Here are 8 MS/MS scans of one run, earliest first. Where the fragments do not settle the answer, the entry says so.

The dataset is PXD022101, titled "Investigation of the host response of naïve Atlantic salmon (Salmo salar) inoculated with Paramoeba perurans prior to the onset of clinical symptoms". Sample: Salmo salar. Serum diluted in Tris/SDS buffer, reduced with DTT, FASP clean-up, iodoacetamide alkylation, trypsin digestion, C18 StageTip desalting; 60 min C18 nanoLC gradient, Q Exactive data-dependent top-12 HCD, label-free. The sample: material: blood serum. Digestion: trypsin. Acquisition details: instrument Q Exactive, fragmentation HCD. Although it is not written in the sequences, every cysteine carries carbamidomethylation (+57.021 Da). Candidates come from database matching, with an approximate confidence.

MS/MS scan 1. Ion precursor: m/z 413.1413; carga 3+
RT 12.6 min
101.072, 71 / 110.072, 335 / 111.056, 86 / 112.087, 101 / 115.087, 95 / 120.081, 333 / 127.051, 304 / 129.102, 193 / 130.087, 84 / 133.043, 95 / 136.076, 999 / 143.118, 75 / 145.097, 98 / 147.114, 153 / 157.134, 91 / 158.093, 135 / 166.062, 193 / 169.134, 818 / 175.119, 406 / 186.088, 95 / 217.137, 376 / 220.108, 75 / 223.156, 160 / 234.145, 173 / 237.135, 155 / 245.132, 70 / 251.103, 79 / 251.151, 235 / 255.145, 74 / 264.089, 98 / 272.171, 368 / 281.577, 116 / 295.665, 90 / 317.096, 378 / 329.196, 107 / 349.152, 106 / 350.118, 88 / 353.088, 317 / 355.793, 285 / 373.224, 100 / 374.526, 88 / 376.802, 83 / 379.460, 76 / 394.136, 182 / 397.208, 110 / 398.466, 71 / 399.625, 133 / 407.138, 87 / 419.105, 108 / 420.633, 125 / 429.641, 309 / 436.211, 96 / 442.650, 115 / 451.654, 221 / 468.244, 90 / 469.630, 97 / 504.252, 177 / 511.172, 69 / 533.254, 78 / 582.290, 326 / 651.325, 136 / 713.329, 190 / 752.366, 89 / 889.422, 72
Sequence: GDYSEDCTPR, carrying a calcium ion in place of two protons (+37.947 Da) at an undetermined site
Match confidence: 90%
Annotated peaks: {"175.12": "y1", "272.17": "y2", "373.22": "y3", "533.25": "y4", "451.65": "y7^2", "355.79": "y8^3", "394.14": "y9^3", "158.09": "y1-NH3", "255.15": "y2-NH3", "399.63": "y6-NH3^2", "442.65": "y7-H2O^2", "407.14": "prec-H2O^3", "112.09": "Imm-R-NH3", "133.04": "Imm-C(cam)", "136.08": "Imm-Y"}

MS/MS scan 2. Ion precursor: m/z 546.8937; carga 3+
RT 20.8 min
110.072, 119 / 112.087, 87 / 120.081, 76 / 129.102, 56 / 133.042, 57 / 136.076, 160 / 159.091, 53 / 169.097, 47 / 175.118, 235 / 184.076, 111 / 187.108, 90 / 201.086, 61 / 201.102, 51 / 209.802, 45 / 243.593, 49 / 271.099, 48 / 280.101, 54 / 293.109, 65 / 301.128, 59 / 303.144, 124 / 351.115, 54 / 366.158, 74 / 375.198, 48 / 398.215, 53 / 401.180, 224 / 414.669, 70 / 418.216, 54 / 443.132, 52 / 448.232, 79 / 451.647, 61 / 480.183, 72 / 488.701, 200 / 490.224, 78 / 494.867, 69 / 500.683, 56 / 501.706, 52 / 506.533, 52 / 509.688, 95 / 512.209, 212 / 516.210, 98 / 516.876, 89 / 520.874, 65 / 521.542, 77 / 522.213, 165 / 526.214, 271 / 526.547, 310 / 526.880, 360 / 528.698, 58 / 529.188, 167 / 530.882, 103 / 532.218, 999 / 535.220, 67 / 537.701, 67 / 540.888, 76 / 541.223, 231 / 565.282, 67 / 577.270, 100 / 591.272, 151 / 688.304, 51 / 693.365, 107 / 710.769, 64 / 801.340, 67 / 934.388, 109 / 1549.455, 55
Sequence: YRQEVNMDAMSTR, carrying a calcium ion in place of two protons (+37.947 Da) at an undetermined site
Match confidence: 40%
Annotated peaks: {"175.12": "y1", "565.28": "y5", "448.23": "b3", "414.67": "b6^2", "480.18": "b7^2", "537.70": "b8^2", "303.14": "b2-NH3", "528.70": "b8-H2O^2", "529.19": "b8-NH3^2", "540.89": "prec-H2O^3", "541.22": "prec-NH3^3", "112.09": "Imm-R-NH3", "136.08": "Imm-Y"}

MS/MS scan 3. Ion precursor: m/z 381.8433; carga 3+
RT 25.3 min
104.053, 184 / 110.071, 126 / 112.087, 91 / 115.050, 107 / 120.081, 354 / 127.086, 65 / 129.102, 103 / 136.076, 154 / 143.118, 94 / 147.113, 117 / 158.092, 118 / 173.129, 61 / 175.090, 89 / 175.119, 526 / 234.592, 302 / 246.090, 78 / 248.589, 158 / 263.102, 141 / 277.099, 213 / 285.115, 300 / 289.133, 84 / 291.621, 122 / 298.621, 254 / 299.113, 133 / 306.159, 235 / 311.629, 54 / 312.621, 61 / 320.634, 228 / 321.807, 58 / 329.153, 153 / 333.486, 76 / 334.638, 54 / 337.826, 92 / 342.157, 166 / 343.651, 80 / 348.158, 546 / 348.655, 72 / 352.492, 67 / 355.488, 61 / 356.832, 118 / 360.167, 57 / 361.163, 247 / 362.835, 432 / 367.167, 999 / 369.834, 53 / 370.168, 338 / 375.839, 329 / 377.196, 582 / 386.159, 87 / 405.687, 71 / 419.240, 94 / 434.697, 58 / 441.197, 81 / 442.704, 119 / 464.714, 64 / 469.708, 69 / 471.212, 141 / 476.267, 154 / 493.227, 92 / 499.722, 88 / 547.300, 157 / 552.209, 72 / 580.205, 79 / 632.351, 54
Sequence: GGTLETAVAMR with a calcium ion in place of two protons (+37.947 Da); the site is not settled
Match confidence: 90%
Annotated peaks: {"175.12": "y1", "306.16": "y2", "377.20": "y3", "476.27": "y4", "547.30": "y5", "464.71": "y8^2", "362.84": "y10^3", "115.05": "b2", "158.09": "y1-NH3", "289.13": "y2-NH3", "360.17": "y3-NH3", "375.84": "prec-H2O^3", "104.05": "Imm-M", "112.09": "Imm-R-NH3"}

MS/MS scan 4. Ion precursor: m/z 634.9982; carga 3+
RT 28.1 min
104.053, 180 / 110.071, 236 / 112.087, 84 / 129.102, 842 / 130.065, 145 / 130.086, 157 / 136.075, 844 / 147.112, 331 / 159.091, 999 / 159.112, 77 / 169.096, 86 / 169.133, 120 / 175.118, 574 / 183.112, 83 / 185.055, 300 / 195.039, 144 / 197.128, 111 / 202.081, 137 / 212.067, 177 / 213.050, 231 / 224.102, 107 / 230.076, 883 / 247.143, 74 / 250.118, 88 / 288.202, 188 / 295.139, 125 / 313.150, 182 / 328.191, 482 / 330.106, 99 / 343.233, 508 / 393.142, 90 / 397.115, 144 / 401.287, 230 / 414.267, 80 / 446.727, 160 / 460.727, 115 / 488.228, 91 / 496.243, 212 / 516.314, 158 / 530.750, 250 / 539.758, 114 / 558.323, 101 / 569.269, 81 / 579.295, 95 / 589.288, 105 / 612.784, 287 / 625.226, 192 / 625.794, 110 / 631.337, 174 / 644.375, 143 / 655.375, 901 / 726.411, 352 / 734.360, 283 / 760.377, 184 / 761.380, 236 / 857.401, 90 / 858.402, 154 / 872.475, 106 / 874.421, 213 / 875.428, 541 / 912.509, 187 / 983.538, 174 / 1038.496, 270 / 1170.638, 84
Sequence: KAYFSHWASVAPGSAPVK
Match confidence: 99%
Molecular formula: C90H131N23O23 | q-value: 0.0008 | Peptide ends: one end was not made by the enzyme
Annotated peaks: {"147.11": "y1", "343.23": "y3", "414.27": "y4", "558.32": "y6", "655.38": "y7", "328.19": "y7^2", "726.41": "y8", "912.51": "y10", "983.54": "y11", "734.36": "b6", "460.73": "b7^2", "496.24": "b8^2", "539.76": "b9^2", "589.29": "b10^2", "129.10": "y1-H2O", "130.09": "y1-NH3", "183.11": "b2-NH3", "579.30": "b5-H2O", "530.75": "b9-H2O^2", "169.10": "int. AP", "169.13": "int. PV-CO", "197.13": "int. PV", "313.15": "int. APGS", "110.07": "Imm-H", "136.08": "Imm-Y", "159.09": "Imm-W"}

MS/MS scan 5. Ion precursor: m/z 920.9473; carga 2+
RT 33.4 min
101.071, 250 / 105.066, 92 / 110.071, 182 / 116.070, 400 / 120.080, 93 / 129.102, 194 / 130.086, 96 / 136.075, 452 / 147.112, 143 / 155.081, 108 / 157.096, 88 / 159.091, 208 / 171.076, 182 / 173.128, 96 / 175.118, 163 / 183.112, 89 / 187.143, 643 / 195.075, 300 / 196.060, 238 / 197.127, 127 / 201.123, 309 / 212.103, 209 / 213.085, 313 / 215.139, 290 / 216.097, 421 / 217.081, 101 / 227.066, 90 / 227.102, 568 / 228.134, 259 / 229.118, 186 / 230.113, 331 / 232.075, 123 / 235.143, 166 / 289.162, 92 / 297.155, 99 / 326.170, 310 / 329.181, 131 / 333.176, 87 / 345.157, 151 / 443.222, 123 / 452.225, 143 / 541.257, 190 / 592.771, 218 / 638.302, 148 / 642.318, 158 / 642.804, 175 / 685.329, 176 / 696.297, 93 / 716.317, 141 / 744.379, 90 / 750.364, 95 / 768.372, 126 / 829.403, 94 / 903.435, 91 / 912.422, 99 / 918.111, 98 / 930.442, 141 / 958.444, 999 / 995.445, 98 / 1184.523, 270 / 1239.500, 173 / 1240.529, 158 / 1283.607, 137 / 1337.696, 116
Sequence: VEDTDRLEPEVSQLNP
Match confidence: 99%
Molecular formula: C77H125N21O31 | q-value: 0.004 | Peptide ends: one end was not made by the enzyme
Annotated peaks: {"116.07": "y1", "230.11": "y2", "229.12": "b2", "716.32": "b6", "829.40": "b7", "958.44": "b8", "592.77": "b10^2", "1283.61": "b11", "212.10": "y2-H2O", "213.09": "y2-NH3", "326.17": "y3-NH3", "541.26": "y5-NH3", "201.12": "a2", "329.18": "int. SQL", "443.22": "int. SQLN", "101.07": "Imm-Q"}

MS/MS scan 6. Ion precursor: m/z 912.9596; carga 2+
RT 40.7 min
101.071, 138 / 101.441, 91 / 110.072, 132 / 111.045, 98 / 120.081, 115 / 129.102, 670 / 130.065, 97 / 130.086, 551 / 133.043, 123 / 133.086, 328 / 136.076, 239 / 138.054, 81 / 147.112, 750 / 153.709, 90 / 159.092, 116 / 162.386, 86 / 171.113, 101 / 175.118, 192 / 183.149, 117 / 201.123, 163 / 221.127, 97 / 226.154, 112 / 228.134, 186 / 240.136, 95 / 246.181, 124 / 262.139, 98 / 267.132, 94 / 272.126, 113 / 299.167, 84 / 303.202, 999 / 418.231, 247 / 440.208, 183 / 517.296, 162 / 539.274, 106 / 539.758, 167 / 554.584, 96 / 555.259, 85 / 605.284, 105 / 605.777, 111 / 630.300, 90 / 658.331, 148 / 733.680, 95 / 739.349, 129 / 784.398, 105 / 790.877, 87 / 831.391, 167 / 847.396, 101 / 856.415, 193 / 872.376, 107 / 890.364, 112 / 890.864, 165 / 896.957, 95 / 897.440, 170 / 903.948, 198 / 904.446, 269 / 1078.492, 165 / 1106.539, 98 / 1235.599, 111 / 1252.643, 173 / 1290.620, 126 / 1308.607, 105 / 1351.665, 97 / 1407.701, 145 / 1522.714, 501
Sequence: no reliable match

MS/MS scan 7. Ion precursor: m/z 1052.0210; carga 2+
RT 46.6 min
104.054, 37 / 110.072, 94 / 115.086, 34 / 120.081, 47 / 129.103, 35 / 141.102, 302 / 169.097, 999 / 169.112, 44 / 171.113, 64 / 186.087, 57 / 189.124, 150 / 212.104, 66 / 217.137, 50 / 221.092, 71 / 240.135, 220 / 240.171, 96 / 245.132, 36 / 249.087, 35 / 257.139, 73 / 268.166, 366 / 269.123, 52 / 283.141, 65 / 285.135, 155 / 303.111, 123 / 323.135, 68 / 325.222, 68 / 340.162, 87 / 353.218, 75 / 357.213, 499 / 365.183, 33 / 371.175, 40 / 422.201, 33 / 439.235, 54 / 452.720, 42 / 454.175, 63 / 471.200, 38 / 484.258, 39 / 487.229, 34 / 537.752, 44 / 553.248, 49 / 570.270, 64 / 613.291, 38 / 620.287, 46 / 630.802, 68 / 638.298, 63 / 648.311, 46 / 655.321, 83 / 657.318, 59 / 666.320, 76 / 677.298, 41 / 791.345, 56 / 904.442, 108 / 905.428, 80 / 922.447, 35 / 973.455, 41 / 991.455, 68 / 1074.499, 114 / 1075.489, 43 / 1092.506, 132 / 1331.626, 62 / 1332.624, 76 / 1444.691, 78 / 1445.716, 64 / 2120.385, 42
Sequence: HFSTFGNLSTPAAIMGNPAVA
Match confidence: 99%
Molecular formula: C94H143N25O28S | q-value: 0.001 | Peptide ends: one end was not made by the enzyme
Annotated peaks: {"189.12": "y2", "357.21": "y4", "285.14": "b2", "620.29": "b5", "677.30": "b6", "791.35": "b7", "904.44": "b8", "991.46": "b9", "1092.51": "b10", "630.80": "b12^2", "1331.63": "b13", "666.32": "b13^2", "922.45": "b18^2", "171.11": "y2-H2O", "973.46": "b9-H2O", "1074.50": "b10-H2O", "1075.49": "b10-NH3", "537.75": "b10-H2O^2", "657.32": "b13-H2O^2", "257.14": "a2", "240.14": "int. PAA", "268.17": "int. PAV", "269.12": "int. GNP", "283.14": "int. NPA", "303.11": "int. MGN", "340.16": "int. GNPA", "353.22": "int. PAAI", "484.26": "int. PAAIM", "104.05": "Imm-M", "110.07": "Imm-H", "120.08": "Imm-F", "1332.62": "b13 M+1"}

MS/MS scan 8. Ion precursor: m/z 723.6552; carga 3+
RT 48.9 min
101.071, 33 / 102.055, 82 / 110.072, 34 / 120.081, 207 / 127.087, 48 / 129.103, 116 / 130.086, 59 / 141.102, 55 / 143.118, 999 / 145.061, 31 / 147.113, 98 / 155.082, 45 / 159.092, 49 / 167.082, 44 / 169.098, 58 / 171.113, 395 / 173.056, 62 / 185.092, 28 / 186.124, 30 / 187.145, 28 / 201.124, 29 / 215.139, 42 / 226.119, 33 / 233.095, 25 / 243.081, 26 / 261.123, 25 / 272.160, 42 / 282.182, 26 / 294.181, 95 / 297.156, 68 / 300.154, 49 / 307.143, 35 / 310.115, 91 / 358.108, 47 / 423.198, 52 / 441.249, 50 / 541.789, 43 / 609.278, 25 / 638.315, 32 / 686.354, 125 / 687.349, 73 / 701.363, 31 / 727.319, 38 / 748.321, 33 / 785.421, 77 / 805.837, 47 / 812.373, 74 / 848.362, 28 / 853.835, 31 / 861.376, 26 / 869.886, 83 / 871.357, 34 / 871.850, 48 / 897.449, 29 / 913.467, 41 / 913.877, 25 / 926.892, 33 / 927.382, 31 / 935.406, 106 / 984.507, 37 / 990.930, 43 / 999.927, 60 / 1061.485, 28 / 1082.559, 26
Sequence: GLEMDAVAVTEEGQPYFFK with a calcium ion in place of two protons (+37.947 Da) (unlocalised)
Match confidence: 90%
Annotated peaks: {"147.11": "y1", "294.18": "y2", "441.25": "y3", "701.36": "y5", "727.32": "y12^2", "812.37": "y14^2", "869.89": "y15^2", "935.41": "y16^2", "999.93": "y17^2", "171.11": "b2", "300.15": "b3", "129.10": "y1-H2O", "130.09": "y1-NH3", "861.38": "y15-NH3^2", "926.89": "y16-NH3^2", "990.93": "y17-H2O^2", "143.12": "a2", "272.16": "a3", "201.12": "int. VT", "226.12": "int. QP", "261.12": "int. PY", "101.07": "Imm-Q", "102.06": "Imm-E", "120.08": "Imm-F"}